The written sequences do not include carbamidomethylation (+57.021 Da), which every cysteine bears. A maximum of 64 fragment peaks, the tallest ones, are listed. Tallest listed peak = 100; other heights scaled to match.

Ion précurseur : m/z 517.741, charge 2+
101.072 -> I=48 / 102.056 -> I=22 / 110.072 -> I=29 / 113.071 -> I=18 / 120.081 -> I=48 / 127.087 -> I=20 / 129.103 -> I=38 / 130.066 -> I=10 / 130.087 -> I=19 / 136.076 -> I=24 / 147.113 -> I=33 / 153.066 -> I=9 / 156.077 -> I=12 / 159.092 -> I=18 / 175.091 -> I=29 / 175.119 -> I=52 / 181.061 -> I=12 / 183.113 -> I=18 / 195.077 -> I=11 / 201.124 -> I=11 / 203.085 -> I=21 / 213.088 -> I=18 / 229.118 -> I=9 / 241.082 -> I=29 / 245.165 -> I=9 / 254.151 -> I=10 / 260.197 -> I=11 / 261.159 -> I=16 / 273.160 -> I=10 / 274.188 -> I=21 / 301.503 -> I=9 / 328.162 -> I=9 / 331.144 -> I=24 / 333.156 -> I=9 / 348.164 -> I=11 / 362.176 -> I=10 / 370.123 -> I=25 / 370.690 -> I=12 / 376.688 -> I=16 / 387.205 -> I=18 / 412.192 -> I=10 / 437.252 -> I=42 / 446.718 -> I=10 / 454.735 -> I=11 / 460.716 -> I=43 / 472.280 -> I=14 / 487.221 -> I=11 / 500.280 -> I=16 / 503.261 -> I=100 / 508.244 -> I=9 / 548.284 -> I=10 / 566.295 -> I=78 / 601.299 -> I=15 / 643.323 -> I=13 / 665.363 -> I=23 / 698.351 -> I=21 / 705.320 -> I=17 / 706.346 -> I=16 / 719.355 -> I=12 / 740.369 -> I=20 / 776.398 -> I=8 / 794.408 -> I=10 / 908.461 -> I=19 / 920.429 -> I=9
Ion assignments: 175.12 -> y1 +R, 274.19 -> y2 +V, 437.25 -> y3 +Y, 566.30 -> y4 +E, 665.36 -> y5 +V, 794.41 -> y6 +E, 241.08 -> b2 +(pyro)-QE, 370.12 -> b3 +E, 548.28 -> y4-18, 776.40 -> y6-18, 213.09 -> a2, 101.07 -> immonium Q, 102.06 -> immonium E, 136.08 -> immonium Y
Putative peptide: (pyro)-QEEVEYVR (firm, 99%)
PTMs: cyclisation to pyroglutamate on the N-terminus
Elemental formula: C45H67N11O17
Cleavages seen: 6 of 7
Source protein: Adapter molecule crk (CRK, Q04929)
Protein positions: 132-139
Organism: Gallus gallus

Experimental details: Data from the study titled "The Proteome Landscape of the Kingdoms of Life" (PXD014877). Sample details: organism: Gallus gallus; fraction: high-pH fraction 7. Digestion: trypsin. Acquisition: HCD on Q Exactive.